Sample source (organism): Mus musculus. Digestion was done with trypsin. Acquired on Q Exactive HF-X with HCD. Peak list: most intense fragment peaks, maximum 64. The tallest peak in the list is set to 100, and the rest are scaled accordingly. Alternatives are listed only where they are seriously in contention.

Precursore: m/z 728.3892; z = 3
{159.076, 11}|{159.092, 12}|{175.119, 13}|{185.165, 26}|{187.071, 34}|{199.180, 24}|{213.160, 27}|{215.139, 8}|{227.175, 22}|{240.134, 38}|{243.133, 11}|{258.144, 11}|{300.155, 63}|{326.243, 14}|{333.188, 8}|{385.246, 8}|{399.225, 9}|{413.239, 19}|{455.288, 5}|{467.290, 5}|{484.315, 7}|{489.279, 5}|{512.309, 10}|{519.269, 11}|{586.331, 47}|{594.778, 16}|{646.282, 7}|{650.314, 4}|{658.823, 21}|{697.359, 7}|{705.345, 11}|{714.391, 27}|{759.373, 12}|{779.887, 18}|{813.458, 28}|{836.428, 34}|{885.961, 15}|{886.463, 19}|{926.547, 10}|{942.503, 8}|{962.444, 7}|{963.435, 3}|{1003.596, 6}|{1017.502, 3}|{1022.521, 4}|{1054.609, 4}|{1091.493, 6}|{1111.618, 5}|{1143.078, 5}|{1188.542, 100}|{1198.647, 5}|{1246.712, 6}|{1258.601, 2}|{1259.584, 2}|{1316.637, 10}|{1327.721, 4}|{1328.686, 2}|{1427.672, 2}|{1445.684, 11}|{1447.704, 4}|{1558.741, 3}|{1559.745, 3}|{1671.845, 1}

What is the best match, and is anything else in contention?
  GELLVIIEKPEEQWWSAR	confident

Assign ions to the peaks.
1188.542 y(9); 300.155 b(3); 240.134 int EK-H2O; 187.071 b(2); 836.428 y(13) 2+; 213.160 int LV; 185.165 int LV-CO; 199.180 int LL-CO; 227.175 int LL; 658.823 y(10) 2+; 413.239 b(4); 886.463 y(14) 2+ M+1; 779.887 y(12) 2+; 594.778 y(9) 2+; 885.961 y(14) 2+; 326.243 int LLV; 175.119 y(1); 159.092 immonium W; 705.345 y(5); 258.144 int EK; 159.076 a(2); 1445.684 y(11); 243.133 int EL; 519.269 y(4); 1316.637 y(10); 512.309 b(5); 385.246 a(4); 942.503 y(15) 2+; 215.139 int EL-CO; 333.188 y(3); 484.315 a(5); 962.444 y(7); 1091.493 y(8); 455.288 int ELLV; 650.314 y(10)-NH3 2+; 1427.672 y(11)-H2O; 1671.845 y(13)